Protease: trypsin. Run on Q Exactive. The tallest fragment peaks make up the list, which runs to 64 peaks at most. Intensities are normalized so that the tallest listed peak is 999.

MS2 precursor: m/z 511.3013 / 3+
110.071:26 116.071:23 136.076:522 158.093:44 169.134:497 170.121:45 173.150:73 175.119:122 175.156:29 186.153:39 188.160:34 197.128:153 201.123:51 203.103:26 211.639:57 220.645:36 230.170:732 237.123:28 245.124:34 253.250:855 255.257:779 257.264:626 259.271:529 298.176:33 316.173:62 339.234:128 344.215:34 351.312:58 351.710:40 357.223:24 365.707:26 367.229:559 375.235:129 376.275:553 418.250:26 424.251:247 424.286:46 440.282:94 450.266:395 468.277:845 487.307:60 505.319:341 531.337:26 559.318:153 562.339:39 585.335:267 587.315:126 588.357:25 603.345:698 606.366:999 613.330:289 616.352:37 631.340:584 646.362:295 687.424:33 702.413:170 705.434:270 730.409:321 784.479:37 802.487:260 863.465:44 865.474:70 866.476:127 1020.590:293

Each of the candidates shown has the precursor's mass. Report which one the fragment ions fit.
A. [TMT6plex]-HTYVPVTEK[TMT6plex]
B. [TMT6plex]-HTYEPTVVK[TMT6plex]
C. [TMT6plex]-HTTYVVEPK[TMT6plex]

A
b and y ions matched: 11 for A, 5 for B and 3 for C.

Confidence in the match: 0.99
Assignments:
606.366	y3
468.277	b2
230.170	whole tag
603.345	a3
631.340	b3
367.229	b1
376.275	y1
136.076	immonium Y
169.134	int(VP-CO)
450.266	b2-H2O
505.319	y2
730.409	b4
613.330	b3-H2O
705.434	y4
802.487	y5
702.413	a4
197.128	int(VP)
339.234	a1
440.282	a2
316.173	b3^2
487.307	y2-H2O
201.123	int(VT)
784.479	y5-H2O
344.215	y4-H2O^2
298.176	int(PVT)
687.424	y4-H2O
365.707	b4^2
110.071	immonium H
588.357	y3-H2O